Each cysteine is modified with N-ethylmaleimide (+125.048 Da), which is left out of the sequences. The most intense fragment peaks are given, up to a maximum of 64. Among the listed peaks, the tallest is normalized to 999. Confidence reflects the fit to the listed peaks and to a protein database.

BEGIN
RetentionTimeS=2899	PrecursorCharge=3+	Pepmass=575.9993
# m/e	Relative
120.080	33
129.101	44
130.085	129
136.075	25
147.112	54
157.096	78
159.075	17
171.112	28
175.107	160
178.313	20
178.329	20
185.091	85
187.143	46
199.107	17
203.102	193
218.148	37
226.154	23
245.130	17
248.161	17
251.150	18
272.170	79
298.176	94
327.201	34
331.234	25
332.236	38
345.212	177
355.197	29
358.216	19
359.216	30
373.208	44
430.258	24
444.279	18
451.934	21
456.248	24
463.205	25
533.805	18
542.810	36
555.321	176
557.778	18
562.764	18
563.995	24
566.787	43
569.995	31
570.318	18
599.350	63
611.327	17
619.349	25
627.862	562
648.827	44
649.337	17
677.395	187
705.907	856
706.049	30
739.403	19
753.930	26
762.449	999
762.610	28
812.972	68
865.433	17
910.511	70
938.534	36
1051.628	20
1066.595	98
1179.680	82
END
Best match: TTLGVGISRPSAIQPTK, probability 99%
Modifications: none
Mass error: -1.4 ppm
Matched intensity: 80%
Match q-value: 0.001
Precursor neutral mass: 1724.976 Da
Explained peaks: 147.112 y1; 248.161 y2; 345.212 y3; 542.810 y10(2+); 599.350 y11(2+); 627.862 y12(2+); 677.395 y13(2+); 705.907 y14(2+); 762.449 y15(2+); 812.972 y16(2+); 203.102 b2; 373.208 b4; 129.101 y1-18; 130.085 y1-17; 327.201 y3-18; 456.248 y4-17; 1066.595 y10-18; 533.805 y10-18(2+); 1179.680 y11-18; 619.349 y12-17(2+); 753.930 y15-17(2+); 185.091 b2-18; 298.176 b3-18; 355.197 b4-18; 175.107 a2; 569.995 precursor-18(3+); 570.318 precursor-17(3+); 157.096 internal GV; 159.075 internal SA; 171.112 internal LG; 199.107 internal PT

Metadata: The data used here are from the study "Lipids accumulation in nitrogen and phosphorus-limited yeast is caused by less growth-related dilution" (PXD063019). The study covers Yarrowia lipolytica and Rhodotorula toruloides. Sample details: strain: IFO0880; material: cells; method: label-free data-dependent acquisition, Orbitrap Fusion Lumos. Proteins were subjected to digestion with trypsin. How were the ions fragmented? By HCD.